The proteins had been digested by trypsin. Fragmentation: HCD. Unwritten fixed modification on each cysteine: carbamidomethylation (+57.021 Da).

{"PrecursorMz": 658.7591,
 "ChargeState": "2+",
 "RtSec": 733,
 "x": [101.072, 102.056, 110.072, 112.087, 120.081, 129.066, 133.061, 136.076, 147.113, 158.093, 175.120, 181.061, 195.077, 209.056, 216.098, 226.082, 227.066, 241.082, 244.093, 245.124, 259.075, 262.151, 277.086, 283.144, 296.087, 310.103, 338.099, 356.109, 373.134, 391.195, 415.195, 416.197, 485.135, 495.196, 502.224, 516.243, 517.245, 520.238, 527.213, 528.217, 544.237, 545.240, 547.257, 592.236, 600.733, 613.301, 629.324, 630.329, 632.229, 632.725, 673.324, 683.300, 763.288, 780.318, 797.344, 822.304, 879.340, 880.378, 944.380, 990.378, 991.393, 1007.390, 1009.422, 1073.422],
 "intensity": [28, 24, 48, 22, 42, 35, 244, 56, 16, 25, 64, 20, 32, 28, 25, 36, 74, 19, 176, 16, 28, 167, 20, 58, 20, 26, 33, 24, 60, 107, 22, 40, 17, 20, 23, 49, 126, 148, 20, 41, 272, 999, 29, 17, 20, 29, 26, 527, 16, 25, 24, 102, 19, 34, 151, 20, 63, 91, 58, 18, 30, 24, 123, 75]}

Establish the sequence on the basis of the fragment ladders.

Neutral precursor mass: 1315.504 Da, from m/z 658.7591 at charge 2+.

y-ion ladder, read starting at the C-terminus, from H2O plus a proton (19.018):
y1 175.120: +156.102 = R
y2 262.151: +87.031 = S
y3 391.195: +129.044 = E
y4 520.238: +129.043 = E
y5 683.300: +163.062 = Y
y6 797.344: +114.044 = N
y7 944.380: +147.036 = M(+15.99)
y8 1073.422: +129.042 = E
Going from the last y ion to the whole peptide (MH+): 243.09 = perhaps D + Q, or E + N, or G + W (order unknown)

b ladder, read from the N-terminal end, beginning with a proton (1.007):
b2 244.093: +243.086 = perhaps D + Q, or E + N, or G + W (order unknown)
b3 373.134: +129.041 = E

From these steps alone: [243.086 Da]EM(+15.99)NYEESR.

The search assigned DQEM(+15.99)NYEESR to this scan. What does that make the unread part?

243.086: DQ, 243.086 by calculation
Whole peptide: calculated 1315.499 Da, measured 1315.504.

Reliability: 99%
Peak labels:
mz,ion
101.072,imm(Q)
102.056,imm(E)
112.087,imm(R-NH3)
136.076,imm(Y)
158.093,y1-NH3
175.120,y1
216.098,a2
226.082,b2-H2O
227.066,b2-NH3
244.093,b2
245.124,y2-NH3
262.151,y2
356.109,b3-NH3
373.134,b3
391.195,y3
502.224,y4-H2O
520.238,y4
592.236,y9-H2O++
683.300,y5
780.318,y6-NH3
797.344,y6
880.378,y7-CH4SO
944.380,y7
1009.422,y8-CH4SO
1073.422,y8